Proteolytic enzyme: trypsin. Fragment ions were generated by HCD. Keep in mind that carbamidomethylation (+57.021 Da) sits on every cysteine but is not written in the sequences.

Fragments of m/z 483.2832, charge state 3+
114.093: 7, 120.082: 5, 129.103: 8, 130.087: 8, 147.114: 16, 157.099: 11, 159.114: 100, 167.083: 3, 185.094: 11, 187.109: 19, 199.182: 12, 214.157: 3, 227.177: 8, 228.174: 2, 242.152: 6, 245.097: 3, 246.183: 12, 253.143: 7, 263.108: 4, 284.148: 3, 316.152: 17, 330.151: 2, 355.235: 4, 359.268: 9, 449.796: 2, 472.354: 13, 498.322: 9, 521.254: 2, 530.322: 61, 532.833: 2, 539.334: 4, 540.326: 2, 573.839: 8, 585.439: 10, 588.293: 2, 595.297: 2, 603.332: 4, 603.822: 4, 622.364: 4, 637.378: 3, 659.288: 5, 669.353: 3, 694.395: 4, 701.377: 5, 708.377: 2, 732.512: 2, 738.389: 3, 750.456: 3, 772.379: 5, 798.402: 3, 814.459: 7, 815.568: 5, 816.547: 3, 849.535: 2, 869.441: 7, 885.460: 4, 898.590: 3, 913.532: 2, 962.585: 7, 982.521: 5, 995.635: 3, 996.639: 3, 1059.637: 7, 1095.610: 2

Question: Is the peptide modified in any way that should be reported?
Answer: Yes, it carries oxidation on M6.

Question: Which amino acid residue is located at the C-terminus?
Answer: K (lysine).

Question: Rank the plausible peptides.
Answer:
1. SVPSPM(+15.99)TFLLLVK - high

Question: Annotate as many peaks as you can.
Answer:
147.114 → y1
246.183 → y2
359.268 → y3
472.354 → y4
585.439 → y5
732.512 → y6
187.109 → b2
129.103 → y1-H2O
130.087 → y1-NH3
228.174 → y2-H2O
962.585 → y8-H2O
1059.637 → y9-H2O
530.322 → y9-H2O++
573.839 → y10-H2O++
622.364 → y11-H2O++
159.114 → a2
157.099 → internal PS-CO
167.083 → internal PS-H2O
185.094 → internal PS
199.182 → internal LL-CO
227.177 → internal LL
245.097 → internal PM(+15.99)
120.082 → imm F

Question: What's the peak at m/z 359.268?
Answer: m/z: 359.268 | Ion: y3 | Description: the last 3 residues (LVK), charge 1+

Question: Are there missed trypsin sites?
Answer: Zero missed sites.

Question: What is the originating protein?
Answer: Cadherin-related family member 5 (CDHR5, Q9HBB8), residues 314 to 326.